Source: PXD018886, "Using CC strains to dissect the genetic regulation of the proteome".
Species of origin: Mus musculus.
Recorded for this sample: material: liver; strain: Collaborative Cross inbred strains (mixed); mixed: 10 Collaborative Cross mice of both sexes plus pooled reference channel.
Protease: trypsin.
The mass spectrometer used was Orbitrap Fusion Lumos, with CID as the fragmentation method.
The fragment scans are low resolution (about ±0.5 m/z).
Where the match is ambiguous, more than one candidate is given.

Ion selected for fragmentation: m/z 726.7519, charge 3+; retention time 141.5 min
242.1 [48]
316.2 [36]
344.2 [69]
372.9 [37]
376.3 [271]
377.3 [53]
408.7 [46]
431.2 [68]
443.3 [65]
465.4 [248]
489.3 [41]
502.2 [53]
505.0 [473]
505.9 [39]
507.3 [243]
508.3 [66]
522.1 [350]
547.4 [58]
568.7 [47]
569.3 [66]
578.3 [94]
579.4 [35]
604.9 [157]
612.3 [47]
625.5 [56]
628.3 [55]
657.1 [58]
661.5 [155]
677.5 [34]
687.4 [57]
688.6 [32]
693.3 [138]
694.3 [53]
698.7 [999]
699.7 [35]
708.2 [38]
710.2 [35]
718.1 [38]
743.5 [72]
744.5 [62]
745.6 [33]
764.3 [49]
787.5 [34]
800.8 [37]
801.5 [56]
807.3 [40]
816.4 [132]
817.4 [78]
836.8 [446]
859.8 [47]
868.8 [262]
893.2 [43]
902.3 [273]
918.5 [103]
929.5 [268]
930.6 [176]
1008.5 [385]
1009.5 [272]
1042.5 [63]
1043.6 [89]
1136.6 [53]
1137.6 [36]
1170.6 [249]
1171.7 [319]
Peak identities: [(376.3, "y1"), (377.3, "y1 isotope"), (465.4, "b7++"), (489.3, "y2-H2O"), (505.0, "y7++"), (507.3, "y2"), (508.3, "y2 isotope"), (522.1, "b8++"), (568.7, "y8++"), (578.3, "y3"), (579.4, "y3 isotope"), (693.3, "y4"), (694.3, "y4 isotope"), (698.7, "b11-H2O++"), (743.5, "b12++"), (764.3, "y5"), (816.4, "b6"), (817.4, "b6 isotope"), (836.8, "b14++"), (868.8, "y14++"), (902.3, "b15++"), (918.5, "y15++"), (929.5, "b7"), (930.6, "b7 isotope"), (1008.5, "y7"), (1009.5, "y7 isotope"), (1136.6, "y8"), (1137.6, "y8 isotope"), (1170.6, "b9")]
Assignment: [+229.1629]-IVGPYGILQPFADAMK[+229.1629], probability 99%
Modifications: a TMT 6/10/11-plex tag on the N-terminus and a TMT 6/10/11-plex tag on K16
Chemical formula: C97[13C]8H166N20[15N]2O25S
Monoisotopic mass: 2177.2324 Da
Precursor mass error: +0.7 ppm
Explained intensity: 73%
Bonds covered: 11 of 15
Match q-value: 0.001
Neutral mass: 2177.234 Da
Residues whose order the peaks leave open: G3-G6, P10-F11